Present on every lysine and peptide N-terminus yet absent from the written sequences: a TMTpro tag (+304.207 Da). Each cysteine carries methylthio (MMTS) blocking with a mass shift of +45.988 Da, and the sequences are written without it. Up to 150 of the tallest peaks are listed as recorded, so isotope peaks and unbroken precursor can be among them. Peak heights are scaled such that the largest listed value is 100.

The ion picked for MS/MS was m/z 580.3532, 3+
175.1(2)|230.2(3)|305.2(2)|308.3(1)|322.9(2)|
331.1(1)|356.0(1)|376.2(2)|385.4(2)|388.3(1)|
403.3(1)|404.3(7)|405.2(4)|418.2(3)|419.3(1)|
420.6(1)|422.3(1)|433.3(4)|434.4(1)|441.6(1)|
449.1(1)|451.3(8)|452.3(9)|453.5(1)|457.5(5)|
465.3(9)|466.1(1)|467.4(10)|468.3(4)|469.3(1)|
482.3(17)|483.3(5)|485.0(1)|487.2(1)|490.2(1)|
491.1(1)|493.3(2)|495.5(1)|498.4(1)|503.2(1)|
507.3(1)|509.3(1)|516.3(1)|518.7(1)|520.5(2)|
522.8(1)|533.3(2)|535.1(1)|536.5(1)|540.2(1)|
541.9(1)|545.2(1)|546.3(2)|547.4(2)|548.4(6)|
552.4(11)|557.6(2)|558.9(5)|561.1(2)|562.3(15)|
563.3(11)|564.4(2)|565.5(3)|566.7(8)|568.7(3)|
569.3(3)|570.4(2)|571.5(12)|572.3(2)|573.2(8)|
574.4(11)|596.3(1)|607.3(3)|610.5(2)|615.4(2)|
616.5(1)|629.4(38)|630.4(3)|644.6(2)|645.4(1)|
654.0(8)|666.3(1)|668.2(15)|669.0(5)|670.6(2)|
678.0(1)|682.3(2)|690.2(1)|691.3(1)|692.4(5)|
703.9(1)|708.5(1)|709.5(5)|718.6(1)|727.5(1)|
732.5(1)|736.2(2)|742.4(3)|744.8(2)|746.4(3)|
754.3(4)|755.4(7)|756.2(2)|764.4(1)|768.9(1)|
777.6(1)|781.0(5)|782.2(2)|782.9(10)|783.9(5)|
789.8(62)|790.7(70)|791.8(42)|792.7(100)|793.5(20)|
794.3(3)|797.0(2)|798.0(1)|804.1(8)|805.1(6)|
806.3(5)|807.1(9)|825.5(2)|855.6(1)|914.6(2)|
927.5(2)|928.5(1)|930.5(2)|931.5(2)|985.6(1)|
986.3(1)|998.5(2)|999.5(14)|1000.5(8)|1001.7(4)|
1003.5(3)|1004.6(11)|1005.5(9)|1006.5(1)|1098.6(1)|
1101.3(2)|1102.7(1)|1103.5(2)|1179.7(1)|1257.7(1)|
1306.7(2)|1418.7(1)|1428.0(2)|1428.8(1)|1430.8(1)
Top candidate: QSSFAKPPLR, 0.99
Molecular formula: C67[13C]14H133N17[15N]4O20 | Theoretical neutral mass: 1738.0387 Da | Matched intensity: 17% | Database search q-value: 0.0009 | Source protein: Tetratricopeptide repeat protein 28 (TTC28, Q96AY4) | Residues: 1385-1394 | Taxon: Homo sapiens | Observed mass: 1738.038 Da | Stretches of unproven order: P8-L9
What each peak is: 175.1 [y1] | 385.4 [y3] | 404.3 [b5-18^2] | 433.3 [b1] | 434.4 [b1 13C] | 465.3 [y4-17] | 466.1 [y4-17 13C] | 482.3 [y4] | 483.3 [y4 13C] | 493.3 [y6^2] | 566.7 [y7^2] | 574.4 [precursor-18^3] | 607.3 [b3] | 629.4 [b6^2] | 654.0 [y9^2] | 754.3 [b4] | 782.9 [b9^2] | 825.5 [b5]

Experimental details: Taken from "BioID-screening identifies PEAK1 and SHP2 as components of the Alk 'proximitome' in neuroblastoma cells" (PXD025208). Sample: Homo sapiens. Conditions of this sample: strain: neuroblastoma cell line expressing inducible ALK-BirA*; material: cells; extract: streptavidin pull-down of biotinylated proteins. Proteins were digested with trypsin. Which instrument and fragmentation? Orbitrap Fusion Lumos and CID. Low-resolution MS/MS; allow 0.5 m/z on fragment masses.